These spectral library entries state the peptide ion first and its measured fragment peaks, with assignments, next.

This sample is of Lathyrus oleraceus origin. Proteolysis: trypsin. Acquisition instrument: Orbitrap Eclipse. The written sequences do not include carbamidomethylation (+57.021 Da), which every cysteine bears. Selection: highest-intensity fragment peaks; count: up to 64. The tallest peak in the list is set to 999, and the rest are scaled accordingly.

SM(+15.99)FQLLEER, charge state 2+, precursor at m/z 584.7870
86.096; 30 imm(L/I)
108.044; 23
110.071; 18
120.081; 72 imm(F)
129.102; 35
136.039; 163
136.075; 36
137.047; 35
143.081; 66
147.112; 14
148.891; 14
153.065; 15
154.050; 277
165.102; 28
171.076; 103 b2-CH4SO
175.119; 111 y1
200.037; 130
218.048; 63
231.113; 22
235.075; 319 b2
249.123; 33
259.108; 17
267.116; 23 internal M(+15.99)F-CO
276.134; 71 internal FQ
287.135; 14 y2-NH3
295.111; 15 internal M(+15.99)F
304.162; 148 y2
318.144; 46 b3-CH4SO
364.133; 17 b3-H2O
382.143; 93 b3
389.217; 28 internal FQL
399.169; 42
423.171; 14 internal M(+15.99)FQ
433.204; 141 y3
446.200; 17 b4-CH4SO
467.754; 22 y7(2+)
509.272; 20 y8-CH4SO(2+)
510.203; 45 b4
512.246; 33
517.968; 22
541.269; 21 y8(2+)
543.778; 22
544.275; 42
546.288; 292 y4
552.785; 184 parent-CH4SO(2+)
595.296; 15
600.847; 23
605.271; 13 b5-H2O
623.286; 37 b5
625.331; 34
659.371; 445 y5
706.386; 23
739.421; 24
769.416; 26 y6-H2O
770.401; 107 y6-NH3
776.443; 23
787.429; 342 y6
853.453; 27
875.408; 18
892.451; 60
899.455; 59
916.489; 14 y7-H2O
917.467; 26 y7-NH3
934.496; 999 y7
Match confidence: 99%

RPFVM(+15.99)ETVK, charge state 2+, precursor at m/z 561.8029
84.080; 38 imm(K-NH3)
129.102; 98 y1-H2O
130.086; 100 y1-NH3
147.113; 159 y1
157.108; 37
173.128; 11
228.171; 11 y2-H2O
246.181; 64 y2
254.161; 20 b2
324.171; 27 b5(2+)
347.229; 42 y3
356.693; 11
373.235; 15 a3
388.692; 23 b6(2+)
398.211; 26
401.232; 19 b3
407.217; 19
416.213; 22
416.705; 12
430.211; 66 b7-H2O(2+)
439.216; 41 b7(2+)
465.748; 14
472.303; 67 a4
486.785; 18
500.294; 75 b4
507.790; 14
516.293; 15
520.798; 83
521.291; 48
529.804; 999 parent-CH4SO(2+)
532.279; 24
552.797; 89 parent-H2O(2+)
553.289; 38 parent-NH3(2+)
583.335; 18 b5-CH4SO
647.334; 47 b5
684.383; 14
712.377; 57 b6-CH4SO
748.376; 17 a6
769.401; 18
776.375; 67 b6
785.430; 26
795.415; 34
813.424; 95 b7-CH4SO
833.399; 21
849.427; 20 a7
859.412; 51 b7-H2O
868.468; 12
877.423; 101 b7
884.497; 81
902.497; 36 y8-CH4SO
912.493; 90 b8-CH4SO
930.494; 13
932.466; 11
948.495; 74 y8-H2O
966.494; 26 y8
976.490; 83 b8
999.547; 14
Match confidence: 99%